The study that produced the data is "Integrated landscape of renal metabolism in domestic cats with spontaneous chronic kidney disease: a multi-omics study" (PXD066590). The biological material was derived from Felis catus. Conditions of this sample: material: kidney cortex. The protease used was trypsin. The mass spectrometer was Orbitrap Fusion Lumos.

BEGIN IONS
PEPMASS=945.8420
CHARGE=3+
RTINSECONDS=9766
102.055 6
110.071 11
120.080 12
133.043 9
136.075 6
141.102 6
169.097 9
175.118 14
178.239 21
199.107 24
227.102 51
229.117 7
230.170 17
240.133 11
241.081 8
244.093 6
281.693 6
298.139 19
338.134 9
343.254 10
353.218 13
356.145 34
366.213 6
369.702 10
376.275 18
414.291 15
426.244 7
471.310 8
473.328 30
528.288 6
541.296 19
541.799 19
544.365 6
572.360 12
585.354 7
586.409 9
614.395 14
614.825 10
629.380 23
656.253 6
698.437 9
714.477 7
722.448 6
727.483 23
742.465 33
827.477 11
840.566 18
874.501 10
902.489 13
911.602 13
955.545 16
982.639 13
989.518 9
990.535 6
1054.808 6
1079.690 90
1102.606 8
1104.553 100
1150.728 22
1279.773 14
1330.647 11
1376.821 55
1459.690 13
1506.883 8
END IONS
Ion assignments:
102.06 → immonium E
133.04 → immonium C(cam)
141.10 → internal AP-28
169.10 → internal AP
175.12 → y1
199.11 → internal PE-28
227.10 → internal PE
230.17 → whole tag
240.13 → internal APA
298.14 → internal PEA
338.13 → internal PEE-18
343.25 → b1
353.22 → internal PAAI
356.15 → internal PEE
414.29 → b2
471.31 → b3
544.37 → a4
572.36 → b4
614.40 → y5
629.38 → b5
727.48 → y6
742.47 → b6
840.57 → y7
874.50 → a7
902.49 → b7
911.60 → y8
982.64 → y9
989.52 → b8
1079.69 → y10
1104.55 → b9
1150.73 → y11
1279.77 → y12
1330.65 → b11
1376.82 → y13
1459.69 → b12
Candidate peptides:
1) [TMT6plex]-LAGTGLC[Carbamidomethyl]SDPEEPEAPAAIIVNLLR | 99%
Modifications: a TMT 6/10/11-plex tag on the N-terminus and carbamidomethylation on C7; Molecular formula: C121[13C]4H208N31[15N]O40S; Explained intensity: 71%; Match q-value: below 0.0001; From protein: NLR family member X1 (NLRX1, A0ABI7XRU9); Taxon: Felis catus